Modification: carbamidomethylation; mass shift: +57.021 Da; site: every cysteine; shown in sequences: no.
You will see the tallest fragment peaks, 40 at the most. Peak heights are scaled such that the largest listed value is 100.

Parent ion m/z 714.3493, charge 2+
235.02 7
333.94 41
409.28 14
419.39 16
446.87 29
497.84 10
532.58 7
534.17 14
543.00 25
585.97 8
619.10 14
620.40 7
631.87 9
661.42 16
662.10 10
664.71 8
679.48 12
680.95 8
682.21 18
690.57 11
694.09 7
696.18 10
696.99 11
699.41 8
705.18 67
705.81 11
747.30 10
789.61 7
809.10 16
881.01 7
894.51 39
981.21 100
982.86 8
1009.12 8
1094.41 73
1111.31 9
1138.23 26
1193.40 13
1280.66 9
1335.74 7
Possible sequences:
* M(+15.99)SVISFQSLEDR: near certain, 99%
PTMs: oxidation on M1
Elemental formula: C60H98N16O22S
Backbone bonds with an ion: 9 of 11
Protein match: Ribosomal RNA small subunit methyltransferase H (rsmH, A0A2T5IR35)
Taxon: Trichococcus patagoniensis
Measured neutral mass: 1426.684 Da
Residues whose order the peaks leave open: S8-L9, D11-R12
Peak assignments: 235.02 = b2, 333.94 = b3, 446.87 = b4, 534.17 = b5, 619.10 = y5, 631.87 = y11-H2O++, 680.95 = b6, 705.18 = precursor-H2O++, 747.30 = y6, 809.10 = b7, 894.51 = y7, 981.21 = y8, 1009.12 = b9, 1094.41 = y9, 1138.23 = b10, 1193.40 = y10, 1280.66 = y11

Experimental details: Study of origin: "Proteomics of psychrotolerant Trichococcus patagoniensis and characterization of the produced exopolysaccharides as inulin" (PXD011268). Origin (species): Trichococcus patagoniensis. Sample conditions: strain: DSM 18806T; material: cells; treatment: growth at 0 °C; extract: French press lysate, in-gel tryptic digest; fraction: gel slice c. Digestion: trypsin. Which instrument and fragmentation? LTQ Orbitrap and CID. Fragment m/z values are accurate only to about 0.5.